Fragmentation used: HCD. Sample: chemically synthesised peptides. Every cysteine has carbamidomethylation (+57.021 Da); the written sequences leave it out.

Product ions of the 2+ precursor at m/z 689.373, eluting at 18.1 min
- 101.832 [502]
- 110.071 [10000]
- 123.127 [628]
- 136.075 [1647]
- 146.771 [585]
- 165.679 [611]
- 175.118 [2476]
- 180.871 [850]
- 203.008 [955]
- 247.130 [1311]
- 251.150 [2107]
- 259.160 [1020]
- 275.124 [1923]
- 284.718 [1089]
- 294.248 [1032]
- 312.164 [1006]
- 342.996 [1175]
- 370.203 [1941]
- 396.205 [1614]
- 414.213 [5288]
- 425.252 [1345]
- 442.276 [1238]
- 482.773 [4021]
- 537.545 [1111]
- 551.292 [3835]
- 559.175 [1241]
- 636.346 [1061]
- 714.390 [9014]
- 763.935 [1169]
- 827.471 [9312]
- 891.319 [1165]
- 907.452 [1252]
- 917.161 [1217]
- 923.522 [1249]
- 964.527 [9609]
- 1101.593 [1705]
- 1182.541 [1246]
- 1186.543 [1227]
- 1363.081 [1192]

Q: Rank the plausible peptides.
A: YLHHLGSQPAVR
Confidence: confident

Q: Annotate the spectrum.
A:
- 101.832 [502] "unassigned"
- 110.071 [10000] "imm. H"
- 123.127 [628] "unassigned"
- 136.075 [1647] "imm. Y"
- 146.771 [585] "unassigned"
- 165.679 [611] "unassigned"
- 175.118 [2476] "y(1)"
- 180.871 [850] "unassigned"
- 203.008 [955] "unassigned"
- 247.130 [1311] "internal-HH-CO"
- 251.150 [2107] "internal-LH"
- 259.160 [1020] "unassigned"
- 275.124 [1923] "internal-HH"
- 284.718 [1089] "unassigned"
- 294.248 [1032] "unassigned"
- 312.164 [1006] "unassigned"
- 342.996 [1175] "unassigned"
- 370.203 [1941] "unassigned"
- 396.205 [1614] "b(3)-H2O"
- 414.213 [5288] "b(3)"
- 425.252 [1345] "y(4)-NH3"
- 442.276 [1238] "y(4)"
- 482.773 [4021] "y(9)++"
- 537.545 [1111] "unassigned"
- 551.292 [3835] "y(10)++"
- 559.175 [1241] "unassigned"
- 636.346 [1061] "unassigned"
- 714.390 [9014] "y(7)"
- 763.935 [1169] "unassigned"
- 827.471 [9312] "y(8)"
- 891.319 [1165] "unassigned"
- 907.452 [1252] "unassigned"
- 917.161 [1217] "unassigned"
- 923.522 [1249] "unassigned"
- 964.527 [9609] "y(9)"
- 1101.593 [1705] "y(10)"
- 1182.541 [1246] "unassigned"
- 1186.543 [1227] "unassigned"
- 1363.081 [1192] "unassigned"

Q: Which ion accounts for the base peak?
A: What appears at m/z 110.071 is imm. H, namely the immonium ion of histidine.

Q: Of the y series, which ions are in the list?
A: y1, y4, y7, y8, y9 and y10.

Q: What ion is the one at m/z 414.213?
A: The peak at m/z 414.213 is the ion b(3), which here means the first 3 residues (YLH), charge 1+.